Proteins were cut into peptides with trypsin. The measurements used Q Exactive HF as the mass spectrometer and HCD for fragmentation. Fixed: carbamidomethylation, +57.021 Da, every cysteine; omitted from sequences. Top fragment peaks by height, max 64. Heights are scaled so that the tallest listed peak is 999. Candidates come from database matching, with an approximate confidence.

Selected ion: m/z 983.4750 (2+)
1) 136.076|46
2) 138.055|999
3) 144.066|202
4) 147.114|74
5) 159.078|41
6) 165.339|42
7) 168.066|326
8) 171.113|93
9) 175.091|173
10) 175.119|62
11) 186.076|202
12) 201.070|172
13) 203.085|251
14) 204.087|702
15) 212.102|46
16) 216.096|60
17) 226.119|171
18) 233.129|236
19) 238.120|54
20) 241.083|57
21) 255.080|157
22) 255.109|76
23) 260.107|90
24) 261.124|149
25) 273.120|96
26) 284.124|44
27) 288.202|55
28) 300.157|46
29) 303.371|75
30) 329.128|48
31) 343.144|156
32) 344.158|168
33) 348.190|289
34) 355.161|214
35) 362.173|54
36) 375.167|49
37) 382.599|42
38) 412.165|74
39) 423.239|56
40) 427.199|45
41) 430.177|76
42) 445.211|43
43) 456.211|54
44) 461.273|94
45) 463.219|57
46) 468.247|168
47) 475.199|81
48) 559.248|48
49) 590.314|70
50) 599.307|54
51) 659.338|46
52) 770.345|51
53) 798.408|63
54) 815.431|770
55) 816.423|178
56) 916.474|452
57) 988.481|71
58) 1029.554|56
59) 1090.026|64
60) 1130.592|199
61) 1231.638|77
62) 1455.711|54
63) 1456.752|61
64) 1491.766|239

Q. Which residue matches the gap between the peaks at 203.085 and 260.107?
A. A gap of 57.022 fits glycine (G), residue mass 57.021.

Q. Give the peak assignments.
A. 147.114 = y1 | 348.190 = y3 | 461.273 = y4 | 590.314 = y5 | 815.431 = y7 | 916.474 = y8 | 1029.554 = y9 | 1130.592 = y10 | 1231.638 = y11 | 1491.766 = y13 | 203.085 = b2 | 260.107 = b3 | 475.199 = b5 | 798.408 = y7-17 | 343.144 = b4-18 | 175.091 = a2 | 255.109 = internal GTN-18 | 273.120 = internal GTN | 344.158 = internal AGTN | 355.161 = internal PQE | 362.173 = internal PYT | 375.167 = internal NPY | 456.211 = internal TPQE | 463.219 = internal PYTT | 468.247 = internal PQEI | 136.076 = imm(Y)

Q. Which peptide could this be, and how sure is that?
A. MAGTNPYTTITPQEINSK
Posterior probability: 99%

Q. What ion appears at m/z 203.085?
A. The signal at m/z 203.085 is annotated b2: the first 2 residues (MA), charge 1+.